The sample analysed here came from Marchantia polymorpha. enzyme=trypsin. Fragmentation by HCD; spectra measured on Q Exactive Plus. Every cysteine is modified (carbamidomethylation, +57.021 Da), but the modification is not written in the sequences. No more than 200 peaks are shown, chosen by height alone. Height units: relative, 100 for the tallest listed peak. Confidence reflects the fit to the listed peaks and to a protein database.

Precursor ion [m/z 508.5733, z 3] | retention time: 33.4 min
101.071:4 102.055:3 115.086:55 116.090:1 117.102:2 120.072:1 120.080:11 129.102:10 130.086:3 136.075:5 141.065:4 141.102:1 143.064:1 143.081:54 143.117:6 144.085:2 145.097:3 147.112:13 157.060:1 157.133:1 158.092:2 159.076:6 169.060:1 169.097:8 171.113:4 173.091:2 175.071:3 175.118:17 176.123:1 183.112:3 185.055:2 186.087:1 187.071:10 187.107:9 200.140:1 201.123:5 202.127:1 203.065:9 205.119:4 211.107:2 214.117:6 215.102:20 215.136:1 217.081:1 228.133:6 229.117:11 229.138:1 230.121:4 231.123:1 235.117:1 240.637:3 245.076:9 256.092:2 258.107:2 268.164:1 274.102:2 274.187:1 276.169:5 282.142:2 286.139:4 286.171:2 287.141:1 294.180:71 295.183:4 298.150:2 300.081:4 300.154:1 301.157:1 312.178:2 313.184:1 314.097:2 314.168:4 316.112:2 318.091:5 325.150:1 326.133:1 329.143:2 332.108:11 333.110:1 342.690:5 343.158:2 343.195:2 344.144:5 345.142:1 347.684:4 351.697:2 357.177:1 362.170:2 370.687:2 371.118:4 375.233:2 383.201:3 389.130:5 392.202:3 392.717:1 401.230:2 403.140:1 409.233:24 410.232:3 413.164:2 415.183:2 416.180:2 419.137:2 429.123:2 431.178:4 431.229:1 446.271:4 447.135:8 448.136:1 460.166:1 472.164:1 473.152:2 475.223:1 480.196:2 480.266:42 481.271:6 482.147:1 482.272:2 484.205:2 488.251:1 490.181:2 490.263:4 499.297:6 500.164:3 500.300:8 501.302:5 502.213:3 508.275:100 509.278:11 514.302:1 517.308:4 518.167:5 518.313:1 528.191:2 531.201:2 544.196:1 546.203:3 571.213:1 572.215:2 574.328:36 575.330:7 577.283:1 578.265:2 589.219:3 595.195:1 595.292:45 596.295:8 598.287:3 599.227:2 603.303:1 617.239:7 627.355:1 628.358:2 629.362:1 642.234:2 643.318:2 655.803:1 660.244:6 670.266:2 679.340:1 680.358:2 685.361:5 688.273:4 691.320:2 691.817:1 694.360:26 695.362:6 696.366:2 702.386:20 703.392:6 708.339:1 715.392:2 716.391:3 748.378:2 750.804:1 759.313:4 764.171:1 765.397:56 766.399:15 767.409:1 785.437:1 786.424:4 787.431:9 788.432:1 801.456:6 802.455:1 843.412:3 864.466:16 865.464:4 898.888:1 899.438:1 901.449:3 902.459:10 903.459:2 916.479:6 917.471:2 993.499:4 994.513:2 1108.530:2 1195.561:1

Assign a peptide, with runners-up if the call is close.
AAADSDEVAVDAPHR - 0.99

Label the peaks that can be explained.
175.118 [y_1+], 312.178 [y_2+], 409.233 [y_3+], 205.119 [y_3++], 480.266 [y_4+], 240.637 [y_4++], 595.292 [y_5+], 298.150 [y_5++], 694.360 [y_6+], 347.684 [y_6++], 765.397 [y_7+], 383.201 [y_7++], 864.466 [y_8+], 993.499 [y_9+], 1108.530 [y_10+], 1195.561 [y_11+], 598.287 [y_11++], 655.803 [y_12++], 691.320 [y_13++], 143.081 [b_2+], 214.117 [b_3+], 329.143 [b_4+], 416.180 [b_5+], 531.201 [b_6+], 660.244 [b_7+], 759.313 [b_8+], 158.092 [y_1-NH3+], 392.202 [y_3-NH3+], 577.283 [y_5-H2O+], 578.265 [y_5-NH3+], 748.378 [y_7-NH3+], 488.251 [y_9-H2O++], 642.234 [b_7-H2O+], 115.086 [a_2+], 141.102 [internal AP-CO], 143.117 [internal VA-CO], 159.076 [internal AD-CO], 169.097 [internal AP], 171.113 [internal VA], 175.071 [internal DS-CO], 185.055 [internal DS-H2O], 187.071 [internal AD], 187.107 [internal VD-CO], 201.123 [internal EV-CO], 203.065 [internal DS], 211.107 [internal EV-H2O], 215.102 [internal VD], 217.081 [internal DE-CO], 229.117 [internal EV], 235.117 [internal PH], 245.076 [internal DE], 256.092 [internal ADS-H2O], 258.107 [internal AAD], 274.102 [internal ADS], 282.142 [internal EVA-H2O], 286.139 [internal AVD], 300.081 [internal DSD-H2O], 300.154 [internal EVA], 314.097 [internal SDE-H2O], 318.091 [internal DSD], 326.133 [internal DEV-H2O], 332.108 [internal SDE], 344.144 [internal DEV], 345.142 [internal AADS], 357.177 [internal AVDA], 389.130 [internal ADSD], 415.183 [internal DEVA], 431.178 [internal SDEV], 447.135 [internal DSDE], 102.055 [imm. E], 116.090 [a_2+ M+1], 144.085 [b_2+ M+1], 176.123 [y_1+ M+1], 202.127 [internal EV-CO M+1], 230.121 [internal EV M+1], 231.123 [internal EV M+2], 287.141 [internal AVD M+1], 333.110 [internal SDE M+1], 410.232 [y_3+ M+1], 448.136 [internal DSDE M+1], 481.271 [y_4+ M+1], 482.272 [y_4+ M+2], 596.295 [y_5+ M+1], 691.817 [y_13++ M+1], 695.362 [y_6+ M+1], 696.366 [y_6+ M+2], 766.399 [y_7+ M+1], 767.409 [y_7+ M+2], 865.464 [y_8+ M+1]

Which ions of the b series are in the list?
b2, b3, b4, b5, b6, b7 and b8.

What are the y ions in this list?
y1, y2, y3, y4, y5, y6, y7, y8, y9, y10, y11, y12 and y13.